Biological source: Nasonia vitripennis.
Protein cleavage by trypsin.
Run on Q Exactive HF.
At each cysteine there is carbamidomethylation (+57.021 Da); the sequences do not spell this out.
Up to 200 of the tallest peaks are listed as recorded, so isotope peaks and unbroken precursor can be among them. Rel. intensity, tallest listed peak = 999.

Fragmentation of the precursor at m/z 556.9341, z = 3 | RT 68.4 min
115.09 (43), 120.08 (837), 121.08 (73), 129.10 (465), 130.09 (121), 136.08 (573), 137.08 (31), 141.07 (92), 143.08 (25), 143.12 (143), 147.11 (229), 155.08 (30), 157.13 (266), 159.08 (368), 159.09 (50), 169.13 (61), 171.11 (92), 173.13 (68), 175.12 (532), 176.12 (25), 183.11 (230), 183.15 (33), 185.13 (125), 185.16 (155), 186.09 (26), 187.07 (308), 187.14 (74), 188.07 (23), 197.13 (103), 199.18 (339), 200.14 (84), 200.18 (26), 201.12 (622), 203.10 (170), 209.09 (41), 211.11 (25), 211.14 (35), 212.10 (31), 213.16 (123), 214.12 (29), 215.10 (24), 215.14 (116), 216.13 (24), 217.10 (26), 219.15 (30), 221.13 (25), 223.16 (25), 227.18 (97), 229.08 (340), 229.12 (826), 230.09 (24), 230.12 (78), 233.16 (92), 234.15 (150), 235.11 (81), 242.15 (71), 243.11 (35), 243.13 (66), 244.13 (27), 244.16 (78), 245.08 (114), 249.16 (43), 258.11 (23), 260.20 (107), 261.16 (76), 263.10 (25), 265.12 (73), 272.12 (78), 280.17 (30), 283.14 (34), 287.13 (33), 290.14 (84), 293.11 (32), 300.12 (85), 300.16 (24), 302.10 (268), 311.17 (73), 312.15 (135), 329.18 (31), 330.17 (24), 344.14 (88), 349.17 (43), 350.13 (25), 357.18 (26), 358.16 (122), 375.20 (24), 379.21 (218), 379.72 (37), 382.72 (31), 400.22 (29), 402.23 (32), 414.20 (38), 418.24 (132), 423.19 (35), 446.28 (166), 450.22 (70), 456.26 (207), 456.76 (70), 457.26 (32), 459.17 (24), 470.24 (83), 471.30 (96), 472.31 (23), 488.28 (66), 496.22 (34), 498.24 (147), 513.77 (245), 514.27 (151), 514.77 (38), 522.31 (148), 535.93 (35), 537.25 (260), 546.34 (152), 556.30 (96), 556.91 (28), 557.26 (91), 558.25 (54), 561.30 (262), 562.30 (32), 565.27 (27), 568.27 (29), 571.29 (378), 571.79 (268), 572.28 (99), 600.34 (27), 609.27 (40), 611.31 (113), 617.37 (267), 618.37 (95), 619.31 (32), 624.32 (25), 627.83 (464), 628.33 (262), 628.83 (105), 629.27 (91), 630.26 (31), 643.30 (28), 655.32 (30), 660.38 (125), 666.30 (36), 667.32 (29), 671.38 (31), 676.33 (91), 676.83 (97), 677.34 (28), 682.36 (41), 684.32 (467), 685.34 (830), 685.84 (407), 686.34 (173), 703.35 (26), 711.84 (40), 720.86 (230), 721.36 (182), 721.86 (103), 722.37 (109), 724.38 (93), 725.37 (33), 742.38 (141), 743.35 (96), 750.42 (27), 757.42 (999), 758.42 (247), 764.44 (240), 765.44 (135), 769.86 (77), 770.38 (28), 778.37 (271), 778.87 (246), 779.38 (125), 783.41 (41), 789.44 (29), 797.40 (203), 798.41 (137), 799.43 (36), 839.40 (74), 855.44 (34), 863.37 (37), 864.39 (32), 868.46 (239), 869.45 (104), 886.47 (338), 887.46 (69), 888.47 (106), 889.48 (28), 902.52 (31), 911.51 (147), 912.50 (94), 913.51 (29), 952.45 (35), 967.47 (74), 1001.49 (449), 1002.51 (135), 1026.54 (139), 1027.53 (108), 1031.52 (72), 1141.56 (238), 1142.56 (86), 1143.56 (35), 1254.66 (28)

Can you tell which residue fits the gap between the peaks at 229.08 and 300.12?
With a residue mass of 71.04, alanine (A) matches the gap of 71.04.

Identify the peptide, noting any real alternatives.
[Acetyl]-ADADLDDFFAKKDR - secure, 99%

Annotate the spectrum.
175.12: y1
290.14: y2
418.24: y3
546.34: y4
617.37: y5
764.44: y6
382.72: y6(2+)
911.51: y7
456.26: y7(2+)
1026.54: y8
513.77: y8(2+)
1141.56: y9
571.29: y9(2+)
1254.66: y10
627.83: y10(2+)
685.34: y11(2+)
720.86: y12(2+)
778.37: y13(2+)
229.08: b2
300.12: b3
600.34: y5-NH3
619.31: y10-NH3(2+)
676.33: y11-H2O(2+)
676.83: y11-NH3(2+)
769.86: y13-NH3(2+)
272.12: a3
300.16: int. ADL
302.10: int. DAD
344.14: int. DLD
459.17: int. DLDD
120.08: immonium F
121.08: immonium F+i
176.12: y1+i
230.09: b2+i
456.76: y7(2+)+i
457.26: y7(2+)+2i
514.27: y8(2+)+i
514.77: y8(2+)+2i
571.79: y9(2+)+i
618.37: y5+i
628.33: y10(2+)+i
628.83: y10(2+)+2i
685.84: y11(2+)+i
686.34: y11(2+)+2i
721.36: y12(2+)+i
721.86: y12(2+)+2i
765.44: y6+i
778.87: y13(2+)+i
779.38: y13(2+)+2i
1027.53: y8+i
1142.56: y9+i
1143.56: y9+2i
Likely interfering peptide: LDEPVDWIK, 2+, precursor 557.79. Ions: y1 147.11, b2 229.12, y2 260.20, b3 358.16, y3 446.28, y4 561.30, y6 757.42, y7 886.47, y8 1001.49